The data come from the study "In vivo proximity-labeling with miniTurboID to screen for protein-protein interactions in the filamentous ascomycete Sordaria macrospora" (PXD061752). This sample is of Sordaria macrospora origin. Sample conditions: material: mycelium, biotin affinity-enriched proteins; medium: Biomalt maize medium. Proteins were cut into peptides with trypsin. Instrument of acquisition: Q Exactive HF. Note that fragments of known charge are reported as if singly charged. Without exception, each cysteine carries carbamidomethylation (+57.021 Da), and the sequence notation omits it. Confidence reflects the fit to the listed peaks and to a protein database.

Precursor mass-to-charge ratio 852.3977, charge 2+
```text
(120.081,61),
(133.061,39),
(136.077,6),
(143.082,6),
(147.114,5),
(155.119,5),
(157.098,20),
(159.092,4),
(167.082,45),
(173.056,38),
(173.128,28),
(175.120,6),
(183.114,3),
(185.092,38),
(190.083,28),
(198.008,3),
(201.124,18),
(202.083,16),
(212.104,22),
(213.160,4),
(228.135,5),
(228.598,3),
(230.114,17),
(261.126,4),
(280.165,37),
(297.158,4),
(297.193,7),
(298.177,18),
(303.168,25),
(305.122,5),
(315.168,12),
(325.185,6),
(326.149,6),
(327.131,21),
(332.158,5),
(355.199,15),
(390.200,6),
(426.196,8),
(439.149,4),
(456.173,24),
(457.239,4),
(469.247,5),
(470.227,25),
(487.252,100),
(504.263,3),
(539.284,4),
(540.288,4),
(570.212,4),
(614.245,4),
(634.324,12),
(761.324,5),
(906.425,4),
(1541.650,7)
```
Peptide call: AASINPNDESAFPSLGN
Estimated confidence: firm, 99%
Monoisotopic mass: 1702.7798 Da | Precursor error: +0.6 ppm | Intensity explained: 86% | Bonds covered: 9 of 16 | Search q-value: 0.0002
Annotation: 133.061 = y1, 190.083 = y2, 303.168 = y3, 390.200 = y4, 487.252 = y5, 634.324 = y6, 143.082 = b2, 230.114 = b3, 457.239 = b5, 173.056 = y2-NH3, 469.247 = y5-H2O, 470.227 = y5-NH3, 212.104 = b3-H2O, 325.185 = b4-H2O, 157.098 = int PS-CO, 167.082 = int PS-H2O, 173.128 = int SI-CO, 183.114 = int SI-H2O, 185.092 = int PS, 201.124 = int SI, 228.135 = int IN, 280.165 = int PSL-H2O, 297.158 = int SIN-H2O, 298.177 = int PSL, 315.168 = int SIN, 326.149 = int NPN, 327.131 = int PND, 355.199 = int PSLG, 456.173 = int PNDE, 614.245 = int PNDESA, 120.081 = F immonium